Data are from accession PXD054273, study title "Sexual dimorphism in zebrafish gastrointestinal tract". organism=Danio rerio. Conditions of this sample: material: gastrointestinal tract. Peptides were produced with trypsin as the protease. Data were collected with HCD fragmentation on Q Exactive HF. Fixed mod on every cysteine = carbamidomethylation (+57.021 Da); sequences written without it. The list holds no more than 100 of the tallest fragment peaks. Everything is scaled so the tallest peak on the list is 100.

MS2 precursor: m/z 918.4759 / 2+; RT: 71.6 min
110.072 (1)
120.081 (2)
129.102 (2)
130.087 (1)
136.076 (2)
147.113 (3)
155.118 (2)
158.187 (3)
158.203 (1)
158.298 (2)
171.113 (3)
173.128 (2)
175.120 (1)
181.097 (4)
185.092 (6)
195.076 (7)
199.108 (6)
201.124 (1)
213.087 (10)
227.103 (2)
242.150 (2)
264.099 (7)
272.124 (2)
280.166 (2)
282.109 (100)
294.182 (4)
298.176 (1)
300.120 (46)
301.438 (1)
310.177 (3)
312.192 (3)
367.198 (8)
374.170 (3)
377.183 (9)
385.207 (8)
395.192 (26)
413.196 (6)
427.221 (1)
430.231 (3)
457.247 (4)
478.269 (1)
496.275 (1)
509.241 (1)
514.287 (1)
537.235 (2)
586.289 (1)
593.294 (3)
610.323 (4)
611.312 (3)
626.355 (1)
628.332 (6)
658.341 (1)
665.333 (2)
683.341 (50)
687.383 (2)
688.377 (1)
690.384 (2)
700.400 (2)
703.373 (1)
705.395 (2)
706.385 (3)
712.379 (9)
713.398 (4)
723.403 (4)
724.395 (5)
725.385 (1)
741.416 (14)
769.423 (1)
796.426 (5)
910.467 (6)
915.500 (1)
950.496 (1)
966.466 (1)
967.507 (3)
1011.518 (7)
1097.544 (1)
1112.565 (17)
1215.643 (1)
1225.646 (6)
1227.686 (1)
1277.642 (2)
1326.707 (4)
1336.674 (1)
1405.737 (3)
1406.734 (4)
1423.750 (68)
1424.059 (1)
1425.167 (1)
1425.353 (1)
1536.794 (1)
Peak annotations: y1 +K 147.113; y2 +Y 310.177; y3 +F 457.247; y4 +E 586.289; y5 +P 683.341; y6 +I 796.426; y7 +N 910.467; y8 +T 1011.518; y9 +T 1112.565; y10 +I 1225.646; y11 +T 1326.707; y12 +P 1423.750; y12^2 712.379; b2 +DP 213.087; b3 +S 300.120; b7 724.395; y1-H2O 129.102; y1-NH3 130.087; y5-H2O 665.333; y12-H2O 1405.737; y12-NH3 1406.734; y12-H2O^2 703.373; b2-H2O 195.076; b3-H2O 282.109; b4-H2O 395.192; b6-H2O 593.294; b7-H2O 706.385; a2 185.092; a3 272.124; PT-CO internal 171.113; SI-CO internal 173.128; PT-H2O internal 181.097; PT internal 199.108; SI internal 201.124; PE internal 227.103; PSI-H2O internal 280.166; IPT-H2O internal 294.182; PSI internal 298.176; IPT internal 312.192; PEF internal 374.170; ITTN internal 430.231; PSIPT internal 496.275; PTITT internal 514.287; PEFY internal 537.235; PTITTN internal 628.332; immonium F 120.081; immonium Y 136.076
Assignment: DPSIPTITTNIPEFYK
Chance of being right: 99%
Also possible: none found
Calculated mass: 1834.9353 Da
Error: +1.1 ppm
Explained intensity: 80%
Species: Danio rerio
Residues whose order the peaks leave open: D1-P2